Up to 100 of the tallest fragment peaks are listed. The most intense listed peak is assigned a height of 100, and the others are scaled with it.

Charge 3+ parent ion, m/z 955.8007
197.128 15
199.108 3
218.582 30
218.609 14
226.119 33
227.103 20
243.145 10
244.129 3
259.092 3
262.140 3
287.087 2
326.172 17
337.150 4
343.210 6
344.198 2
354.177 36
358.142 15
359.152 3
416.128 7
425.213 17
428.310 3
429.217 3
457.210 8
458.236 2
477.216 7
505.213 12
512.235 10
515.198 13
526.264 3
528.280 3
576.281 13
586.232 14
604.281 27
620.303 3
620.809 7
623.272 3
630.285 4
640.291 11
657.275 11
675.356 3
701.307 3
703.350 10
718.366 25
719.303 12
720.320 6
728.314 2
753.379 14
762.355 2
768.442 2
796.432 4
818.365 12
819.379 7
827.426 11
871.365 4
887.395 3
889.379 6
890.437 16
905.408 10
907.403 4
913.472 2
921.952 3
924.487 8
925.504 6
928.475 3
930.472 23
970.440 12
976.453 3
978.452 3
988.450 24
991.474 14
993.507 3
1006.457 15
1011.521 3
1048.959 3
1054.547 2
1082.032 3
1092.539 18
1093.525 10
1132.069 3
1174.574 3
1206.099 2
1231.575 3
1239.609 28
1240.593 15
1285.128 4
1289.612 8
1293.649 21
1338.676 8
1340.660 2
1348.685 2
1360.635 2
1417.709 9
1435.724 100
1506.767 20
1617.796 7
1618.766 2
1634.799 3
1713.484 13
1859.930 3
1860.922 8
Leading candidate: VPEMFVDSTPQQAPVFTTHLQSYDK (prob. 98%)
PTMs: none | Calculated mass: 2864.3691 Da | Mass error: +3.9 ppm | Cleavages seen: 20 of 24 | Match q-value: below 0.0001 | Protein: Titin (sls, Q9I7U4) | Position in protein: 2609-2633 | Precursor neutral mass: 2864.380 Da | Order not shown by the fragments: V1-P2, P10-Q11, S22-Y23, D24-K25
Marked peaks: 197.128 -> b2, 199.108 -> int TP, 226.119 -> int PQ, 227.103 -> int PE, 244.129 -> y2-H2O, 262.140 -> y2, 326.172 -> b3, 344.198 -> int PVF, 354.177 -> int PQQ, 358.142 -> int PEM, 425.213 -> int PQQA, 429.217 -> a4, 457.210 -> b4, 505.213 -> int PEMF, 512.235 -> y4, 604.281 -> b5, 620.303 -> y10++, 623.272 -> y5-NH3, 640.291 -> y5, 675.356 -> a6, 703.350 -> b6, 718.366 -> y12++, 719.303 -> int PEMFVD, 753.379 -> y6, 818.365 -> b7, 887.395 -> b8-H2O, 890.437 -> y7, 905.408 -> b8, 921.952 -> y16-NH3++, 930.472 -> y16++, 988.450 -> b9-H2O, 991.474 -> y8, 1006.457 -> b9, 1082.032 -> y19++, 1092.539 -> y9, 1231.575 -> b11, 1239.609 -> y10, 1338.676 -> y11, 1417.709 -> y12-H2O, 1435.724 -> y12, 1506.767 -> y13, 1617.796 -> y14-NH3, 1634.799 -> y14, 1859.930 -> y16

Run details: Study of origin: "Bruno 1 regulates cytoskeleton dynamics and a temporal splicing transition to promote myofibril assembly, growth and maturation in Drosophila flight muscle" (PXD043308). Taxon: Drosophila melanogaster. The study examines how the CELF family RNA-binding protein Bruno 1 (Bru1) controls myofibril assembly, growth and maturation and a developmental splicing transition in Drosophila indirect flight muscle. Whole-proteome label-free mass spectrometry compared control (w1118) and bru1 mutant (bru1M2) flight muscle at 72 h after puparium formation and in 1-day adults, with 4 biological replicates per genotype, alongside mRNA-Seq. Experimental condition: material: flight muscle. Proteolysis was carried out with trypsin. Note that the data were acquired on Q Exactive HF with HCD fragmentation.